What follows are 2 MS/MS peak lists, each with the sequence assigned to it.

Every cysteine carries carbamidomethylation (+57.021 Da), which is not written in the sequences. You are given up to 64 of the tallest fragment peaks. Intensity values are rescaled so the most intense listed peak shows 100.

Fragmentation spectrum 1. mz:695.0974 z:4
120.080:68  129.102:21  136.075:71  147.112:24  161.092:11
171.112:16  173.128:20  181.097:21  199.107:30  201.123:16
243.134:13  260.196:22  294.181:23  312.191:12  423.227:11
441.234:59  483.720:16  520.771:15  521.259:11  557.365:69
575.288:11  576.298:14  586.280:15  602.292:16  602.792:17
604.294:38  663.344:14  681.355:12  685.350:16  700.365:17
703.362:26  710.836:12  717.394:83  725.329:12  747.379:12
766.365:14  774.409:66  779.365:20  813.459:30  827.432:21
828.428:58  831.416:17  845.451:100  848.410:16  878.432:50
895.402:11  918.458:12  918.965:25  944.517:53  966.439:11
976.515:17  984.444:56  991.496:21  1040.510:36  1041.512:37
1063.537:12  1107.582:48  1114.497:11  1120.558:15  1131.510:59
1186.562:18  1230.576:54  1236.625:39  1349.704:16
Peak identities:
m/z 147.112: y1
m/z 260.196: y2
m/z 557.365: y5
m/z 717.394: y6
m/z 845.451: y7
m/z 423.227: y7++
m/z 944.517: y8
m/z 1107.582: y9
m/z 1236.625: y10
m/z 1349.704: y11
m/z 774.409: y13++
m/z 725.329: b6
m/z 984.444: b9
m/z 1131.510: b10
m/z 1230.576: b11
m/z 129.102: y1-H2O
m/z 700.365: y6-NH3
m/z 827.432: y7-H2O
m/z 828.428: y7-NH3
m/z 199.107: b2-NH3
m/z 895.402: b8-H2O
m/z 966.439: b9-H2O
m/z 483.720: b9-H2O++
m/z 1114.497: b10-NH3
m/z 173.128: internal TV-CO
m/z 201.123: internal TV
m/z 243.134: internal IE
m/z 294.181: internal PTI-H2O
m/z 312.191: internal PTI
m/z 441.234: internal PTIE
m/z 604.294: internal PTIEY
m/z 703.362: internal PTIEYV
m/z 120.080: imm F
m/z 136.075: imm Y
First choice: SKFM(ox)TNSTAFVPTIEYVQCPTVIK
Reliability: probable
Competing matches: none found
Modifications: oxidation on M4
Formula: C125H197N29O38S2
Monoisotopic mass: 2776.3816 Da
Precursor error: -7.6 ppm
Cleavages seen: 13 of 23
Residues whose order the peaks leave open: S1-N6, S7-A9, P12-T13, P20-V22

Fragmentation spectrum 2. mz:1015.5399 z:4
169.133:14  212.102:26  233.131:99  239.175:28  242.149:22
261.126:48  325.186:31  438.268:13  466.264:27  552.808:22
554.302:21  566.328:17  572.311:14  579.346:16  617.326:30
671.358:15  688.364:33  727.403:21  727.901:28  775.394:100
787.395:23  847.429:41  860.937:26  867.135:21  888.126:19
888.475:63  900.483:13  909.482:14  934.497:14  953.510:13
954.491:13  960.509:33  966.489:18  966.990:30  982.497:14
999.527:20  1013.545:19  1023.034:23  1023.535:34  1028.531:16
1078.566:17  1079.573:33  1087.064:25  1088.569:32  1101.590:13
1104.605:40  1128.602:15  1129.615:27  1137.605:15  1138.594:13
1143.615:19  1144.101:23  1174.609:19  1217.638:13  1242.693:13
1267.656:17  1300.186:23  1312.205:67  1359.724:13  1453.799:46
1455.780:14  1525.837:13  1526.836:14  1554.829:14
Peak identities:
m/z 617.326: y5
m/z 688.364: y6
m/z 775.394: y7
m/z 888.475: y8
m/z 1129.615: y10
m/z 1242.693: y11
m/z 1453.799: y13
m/z 727.403: y13++
m/z 1554.829: y14
m/z 900.483: b8
m/z 1128.602: b10
m/z 999.527: y9-NH3
m/z 325.186: internal PNL
m/z 438.268: internal PNLL
m/z 566.328: internal PNLLQ
m/z 727.901: y13++ isotope
First choice: SRMLPTITLDDVYRPAAESKIFTPNLLQISAAELER
Reliability: probable
Competing matches: none found
Modifications: none
Formula: C180H296N48O56S
Monoisotopic mass: 4058.1511 Da
Precursor error: -5.1 ppm
Cleavages seen: 10 of 35
Residues whose order the peaks leave open: S1-T8, L9-D10, D11-F22, P24-N25, L27-Q28, A32-R36

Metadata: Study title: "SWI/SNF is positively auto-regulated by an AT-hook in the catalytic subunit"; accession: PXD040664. Taxonomy: Saccharomyces cerevisiae. Recorded for this sample: material: purified SWI/SNF complex bound to nucleosomes; treatment: BS3 crosslinking; dose: 115 uM BS3; time: 2 h crosslinking. The protease used was trypsin. Peptides were fragmented with HCD and the spectra were recorded on LTQ Orbitrap Elite.